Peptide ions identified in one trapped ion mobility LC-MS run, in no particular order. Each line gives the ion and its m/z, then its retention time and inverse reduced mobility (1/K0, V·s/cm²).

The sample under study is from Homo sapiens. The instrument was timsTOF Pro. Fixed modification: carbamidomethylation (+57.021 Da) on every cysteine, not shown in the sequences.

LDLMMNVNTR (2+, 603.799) RT 57.7 min; 1/K0 = 0.934
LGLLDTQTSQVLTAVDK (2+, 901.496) RT 77.6 min; 1/K0 = 1.134
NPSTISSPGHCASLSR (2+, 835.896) RT 27.8 min; 1/K0 = 1.089
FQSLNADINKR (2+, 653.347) RT 32.2 min; 1/K0 = 0.976
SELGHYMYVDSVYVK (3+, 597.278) RT 58.4 min; 1/K0 = 0.869
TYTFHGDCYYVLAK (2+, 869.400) RT 52.1 min; 1/K0 = 1.139
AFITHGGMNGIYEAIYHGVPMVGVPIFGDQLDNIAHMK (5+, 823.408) RT 101.8 min; 1/K0 = 1.052
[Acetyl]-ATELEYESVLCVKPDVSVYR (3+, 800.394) RT 85.7 min; 1/K0 = 1.016
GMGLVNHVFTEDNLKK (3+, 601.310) RT 48.1 min; 1/K0 = 0.882
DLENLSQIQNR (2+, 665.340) RT 47.5 min; 1/K0 = 0.960
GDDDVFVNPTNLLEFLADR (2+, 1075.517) RT 109.3 min; 1/K0 = 1.206
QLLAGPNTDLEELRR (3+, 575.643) RT 54.6 min; 1/K0 = 0.849
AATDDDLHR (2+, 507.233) RT 8.6 min; 1/K0 = 0.825
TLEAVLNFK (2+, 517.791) RT 62.9 min; 1/K0 = 0.879
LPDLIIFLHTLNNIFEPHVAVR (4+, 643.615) RT 109.2 min; 1/K0 = 0.914
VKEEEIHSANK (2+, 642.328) RT 0.5 min; 1/K0 = 0.905
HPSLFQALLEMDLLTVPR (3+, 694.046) RT 107.0 min; 1/K0 = 0.956
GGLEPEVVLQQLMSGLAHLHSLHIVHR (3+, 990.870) RT 102.2 min; 1/K0 = 1.179
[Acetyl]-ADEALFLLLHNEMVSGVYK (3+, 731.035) RT 107.8 min; 1/K0 = 0.935
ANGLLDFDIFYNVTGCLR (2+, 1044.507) RT 105.7 min; 1/K0 = 1.206
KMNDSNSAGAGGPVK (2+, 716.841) RT 12.5 min; 1/K0 = 0.967
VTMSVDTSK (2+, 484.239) RT 25.9 min; 1/K0 = 0.815
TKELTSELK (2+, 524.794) RT 21.5 min; 1/K0 = 0.867
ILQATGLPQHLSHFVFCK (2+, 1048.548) RT 67.1 min; 1/K0 = 1.319
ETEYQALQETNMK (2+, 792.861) RT 42.4 min; 1/K0 = 1.051
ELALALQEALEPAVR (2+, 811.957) RT 83.7 min; 1/K0 = 1.087
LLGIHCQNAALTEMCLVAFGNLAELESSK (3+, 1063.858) RT 101.3 min; 1/K0 = 1.099
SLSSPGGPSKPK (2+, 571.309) RT 16.4 min; 1/K0 = 0.910
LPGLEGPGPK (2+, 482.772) RT 39.9 min; 1/K0 = 0.822
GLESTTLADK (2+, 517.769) RT 30.8 min; 1/K0 = 0.846
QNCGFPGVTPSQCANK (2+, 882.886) RT 38.6 min; 1/K0 = 1.064
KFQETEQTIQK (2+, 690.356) RT 21.3 min; 1/K0 = 0.961
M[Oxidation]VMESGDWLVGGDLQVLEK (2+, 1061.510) RT 87.5 min; 1/K0 = 1.209
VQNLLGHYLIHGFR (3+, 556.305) RT 61.8 min; 1/K0 = 0.857
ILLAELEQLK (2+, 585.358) RT 74.1 min; 1/K0 = 0.955
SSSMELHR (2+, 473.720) RT 11.9 min; 1/K0 = 0.799
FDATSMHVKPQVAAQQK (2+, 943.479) RT 35.3 min; 1/K0 = 1.174
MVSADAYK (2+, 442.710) RT 24.4 min; 1/K0 = 0.820
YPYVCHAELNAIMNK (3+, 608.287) RT 55.0 min; 1/K0 = 0.854
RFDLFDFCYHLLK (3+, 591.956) RT 83.7 min; 1/K0 = 0.887
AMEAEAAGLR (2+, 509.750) RT 30.9 min; 1/K0 = 0.842
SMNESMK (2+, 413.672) RT 4.1 min; 1/K0 = 0.758
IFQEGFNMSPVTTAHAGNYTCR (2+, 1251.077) RT 75.3 min; 1/K0 = 1.314
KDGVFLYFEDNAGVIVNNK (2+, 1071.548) RT 75.5 min; 1/K0 = 1.225